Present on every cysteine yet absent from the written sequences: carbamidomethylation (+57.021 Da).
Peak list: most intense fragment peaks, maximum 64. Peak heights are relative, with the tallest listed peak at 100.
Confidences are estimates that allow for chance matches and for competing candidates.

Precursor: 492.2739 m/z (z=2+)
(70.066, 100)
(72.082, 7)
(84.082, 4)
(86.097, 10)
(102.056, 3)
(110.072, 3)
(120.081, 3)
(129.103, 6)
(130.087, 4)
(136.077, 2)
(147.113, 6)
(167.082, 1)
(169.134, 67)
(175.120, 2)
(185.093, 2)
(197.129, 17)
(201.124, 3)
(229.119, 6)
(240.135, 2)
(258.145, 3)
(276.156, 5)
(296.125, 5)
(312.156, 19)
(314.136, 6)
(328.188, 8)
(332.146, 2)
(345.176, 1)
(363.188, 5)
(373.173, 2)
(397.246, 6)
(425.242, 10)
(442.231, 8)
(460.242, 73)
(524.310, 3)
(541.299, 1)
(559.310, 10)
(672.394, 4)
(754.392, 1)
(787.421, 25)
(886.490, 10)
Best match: PVDIVPSEK
ID confidence: confident, 99%
Modifications: none | Formula: C44H74N10O15 | Monoisotopic mass: 982.5335 Da | Error: -0.3 ppm | Observed mass: 982.533 Da
Marked peaks: 70.066 [Imm-P] | 460.242 [y4+] | 169.134 [a2+] | 787.421 [y7+] | 312.156 [b3+] | 197.129 [b2+] | 886.490 [y8+] | 559.310 [y5+] | 425.242 [b4+] | 86.097 [Imm-L/I] | 442.231 [y4-H2O+] | 328.188 [y6-NH3++] | 72.082 [Imm-V] | 147.113 [y1+] | 314.136 [int(PSE)] | 229.119 [int(DI)] | 397.246 [a4+] | 129.103 [y1-H2O+] | 276.156 [y2+] | 296.125 [int(PSE-H2O)] | 363.188 [y3+] | 672.394 [y6+] | 84.082 [Imm-K-NH3] | 130.087 [y1-NH3+] | 201.124 [int(DI-CO)] | 524.310 [b5+] | 258.145 [y2-H2O+] | 102.056 [Imm-E] | 185.093 [int(PS)] | 541.299 [y5-H2O+] | 167.082 [int(PS-H2O)] | 345.176 [y3-H2O+]

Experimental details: Organism(s): Streptomyces rimosus subsp. rimosus. Sample details: material: cells. The peptides come from proteins digested with trypsin. Measured on Q Exactive HF. Fragment peaks have been charge-reduced to 1+ wherever their charge could be determined.